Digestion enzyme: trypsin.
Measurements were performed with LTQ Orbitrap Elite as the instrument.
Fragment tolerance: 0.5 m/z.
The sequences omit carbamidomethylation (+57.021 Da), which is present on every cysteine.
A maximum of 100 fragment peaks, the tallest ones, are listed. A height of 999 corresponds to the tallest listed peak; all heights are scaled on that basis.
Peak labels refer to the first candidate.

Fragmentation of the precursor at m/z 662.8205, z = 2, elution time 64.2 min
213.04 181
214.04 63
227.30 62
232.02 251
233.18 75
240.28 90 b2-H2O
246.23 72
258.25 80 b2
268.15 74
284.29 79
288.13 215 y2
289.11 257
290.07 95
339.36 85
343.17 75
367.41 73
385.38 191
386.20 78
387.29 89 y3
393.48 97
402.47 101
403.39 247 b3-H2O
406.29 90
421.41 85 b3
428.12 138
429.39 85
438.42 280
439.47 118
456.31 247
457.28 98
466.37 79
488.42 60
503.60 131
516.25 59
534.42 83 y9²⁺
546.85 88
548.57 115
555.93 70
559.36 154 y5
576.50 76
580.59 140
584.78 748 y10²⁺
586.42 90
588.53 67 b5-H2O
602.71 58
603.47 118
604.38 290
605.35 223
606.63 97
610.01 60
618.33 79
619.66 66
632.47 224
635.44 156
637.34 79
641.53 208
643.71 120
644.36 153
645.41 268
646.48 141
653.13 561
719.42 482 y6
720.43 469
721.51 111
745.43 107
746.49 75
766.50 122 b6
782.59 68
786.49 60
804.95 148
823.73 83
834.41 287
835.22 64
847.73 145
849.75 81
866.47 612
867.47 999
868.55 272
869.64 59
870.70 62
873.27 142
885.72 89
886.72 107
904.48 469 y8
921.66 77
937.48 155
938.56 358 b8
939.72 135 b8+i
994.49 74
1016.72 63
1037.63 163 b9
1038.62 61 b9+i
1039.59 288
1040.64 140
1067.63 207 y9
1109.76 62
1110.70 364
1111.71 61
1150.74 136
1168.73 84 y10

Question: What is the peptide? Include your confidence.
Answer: {"[+43.0058]-ITYGQCGDVLR": "fairly confident, 85%"}